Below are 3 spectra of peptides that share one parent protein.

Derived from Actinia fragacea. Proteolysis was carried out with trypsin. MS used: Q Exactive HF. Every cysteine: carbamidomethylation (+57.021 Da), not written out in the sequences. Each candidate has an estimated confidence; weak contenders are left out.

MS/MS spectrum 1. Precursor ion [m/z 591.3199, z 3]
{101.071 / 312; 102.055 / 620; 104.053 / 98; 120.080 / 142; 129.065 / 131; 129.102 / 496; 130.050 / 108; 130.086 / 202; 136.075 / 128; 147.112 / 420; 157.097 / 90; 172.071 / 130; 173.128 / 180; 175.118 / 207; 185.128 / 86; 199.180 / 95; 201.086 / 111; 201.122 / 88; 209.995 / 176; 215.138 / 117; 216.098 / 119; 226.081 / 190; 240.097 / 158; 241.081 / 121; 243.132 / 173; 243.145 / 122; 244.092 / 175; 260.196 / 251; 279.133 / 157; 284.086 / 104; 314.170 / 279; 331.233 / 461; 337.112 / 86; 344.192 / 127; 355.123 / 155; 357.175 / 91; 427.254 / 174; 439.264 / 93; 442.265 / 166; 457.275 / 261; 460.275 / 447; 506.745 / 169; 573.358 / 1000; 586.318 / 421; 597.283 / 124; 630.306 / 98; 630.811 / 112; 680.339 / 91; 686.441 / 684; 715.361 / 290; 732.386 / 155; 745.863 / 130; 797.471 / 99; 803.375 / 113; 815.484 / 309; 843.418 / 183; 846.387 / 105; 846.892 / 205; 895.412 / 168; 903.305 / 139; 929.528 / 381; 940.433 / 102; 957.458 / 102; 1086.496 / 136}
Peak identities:
573.358  y5
686.441  y6
102.055  imm. E
129.102  y1-18
331.233  y3
460.275  y4
586.318  b5
147.112  y1
929.528  y8
101.071  imm. Q
815.484  y7
715.361  b6
314.170  internal-LEA
457.275  b4
260.196  y2
130.086  y1-17
226.081  internal-NE-18
843.418  b7
244.092  internal-NE
427.254  internal-LLEA
243.132  internal-LE
442.265  y4-18
1086.496  b9
344.192  b3
243.145  b2
216.098  internal-NT
215.138  internal-TL
201.086  internal-EA
940.433  b8-17
957.458  b8
797.471  y7-18
439.264  b4-18
357.175  internal-NEL
185.128  internal-AL
Ranking:
1. KNTLEEQNELLEALK [high]

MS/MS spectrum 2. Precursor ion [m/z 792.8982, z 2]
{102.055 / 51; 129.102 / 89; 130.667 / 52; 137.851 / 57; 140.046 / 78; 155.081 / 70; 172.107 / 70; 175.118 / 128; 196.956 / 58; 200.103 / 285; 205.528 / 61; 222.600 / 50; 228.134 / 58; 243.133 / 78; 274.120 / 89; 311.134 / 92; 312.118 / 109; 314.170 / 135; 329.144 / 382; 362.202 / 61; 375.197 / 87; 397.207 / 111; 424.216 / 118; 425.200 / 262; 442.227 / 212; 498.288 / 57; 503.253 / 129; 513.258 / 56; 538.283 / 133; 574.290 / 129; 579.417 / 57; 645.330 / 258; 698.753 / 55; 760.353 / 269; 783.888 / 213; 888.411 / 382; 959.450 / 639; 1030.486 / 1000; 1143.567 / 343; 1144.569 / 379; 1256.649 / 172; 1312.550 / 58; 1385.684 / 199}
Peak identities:
1030.486  y11
959.450  y10
888.411  y9
329.144  b3
1144.569  y12 isotope
1143.567  y12
200.103  b2
760.353  y8
425.200  b4-17
645.330  y7
783.888  prec-18^2
442.227  b4
1385.684  y14
1256.649  y13
314.170  internal-AEL
538.283  b5-17
574.290  y6
503.253  y5
175.118  y1
424.216  b4-18
312.118  b3-17
311.134  b3-18
375.197  y3
243.133  internal-EL
172.107  a2
102.055  imm. E
Ranking:
1. QAELLAAQDAAGAAER [fairly high]

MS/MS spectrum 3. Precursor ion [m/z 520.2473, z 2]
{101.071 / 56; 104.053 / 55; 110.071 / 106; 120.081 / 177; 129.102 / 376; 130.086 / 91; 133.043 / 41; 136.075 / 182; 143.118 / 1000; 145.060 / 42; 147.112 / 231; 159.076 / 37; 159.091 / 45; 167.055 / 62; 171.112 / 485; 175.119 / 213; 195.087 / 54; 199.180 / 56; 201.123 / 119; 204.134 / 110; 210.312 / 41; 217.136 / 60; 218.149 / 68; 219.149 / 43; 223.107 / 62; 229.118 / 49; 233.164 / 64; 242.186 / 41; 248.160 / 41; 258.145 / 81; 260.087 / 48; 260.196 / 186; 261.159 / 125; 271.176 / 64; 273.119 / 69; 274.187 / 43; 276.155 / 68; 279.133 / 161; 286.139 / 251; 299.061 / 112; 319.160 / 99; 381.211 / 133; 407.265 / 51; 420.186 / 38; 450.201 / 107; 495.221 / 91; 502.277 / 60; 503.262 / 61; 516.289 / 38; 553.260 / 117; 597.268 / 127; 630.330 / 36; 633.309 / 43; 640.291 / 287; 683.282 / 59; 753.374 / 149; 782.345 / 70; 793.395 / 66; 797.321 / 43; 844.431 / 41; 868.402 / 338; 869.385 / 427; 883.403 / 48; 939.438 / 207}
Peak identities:
143.118  a2
171.112  b2
869.385  y8
129.102  y1-18
147.112  y1
120.081  imm. F
597.268  y5
204.134  y2
450.201  y4
319.160  y3
130.086  y1-17
258.145  b3
782.345  y7
273.119  internal-SGQ
101.071  imm. Q
104.053  imm. M
420.186  internal-SGQF
Ranking:
1. AVSGQFMDGK [high]

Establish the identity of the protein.
Myosin heavy chain, striated muscle-like isoform X1 (LOC116299520, A0A6P8IE54, Actinia tenebrosa).